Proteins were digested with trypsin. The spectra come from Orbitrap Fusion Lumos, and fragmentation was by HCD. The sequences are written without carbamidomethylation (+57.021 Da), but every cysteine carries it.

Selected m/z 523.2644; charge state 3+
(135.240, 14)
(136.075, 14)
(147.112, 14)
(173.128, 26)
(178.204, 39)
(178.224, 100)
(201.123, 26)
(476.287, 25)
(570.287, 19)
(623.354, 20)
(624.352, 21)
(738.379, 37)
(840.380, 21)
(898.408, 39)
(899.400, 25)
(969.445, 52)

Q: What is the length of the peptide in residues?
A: Length: 13 residues.

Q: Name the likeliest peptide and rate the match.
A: {"ISDLGLACDFSK[GG]K": 0.98}

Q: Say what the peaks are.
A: {"y(1)": 147.112, "a(2)": 173.128, "b(2)": 201.123, "y(3)": 476.287, "y(9) 2+": 570.287, "y(4)": 623.354, "y(5)": 738.379, "y(6)": 898.408, "y(7)": 969.445}

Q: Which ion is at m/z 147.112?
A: Assignment for m/z 147.112: y(1), i.e. the last residue (K), charge 1+.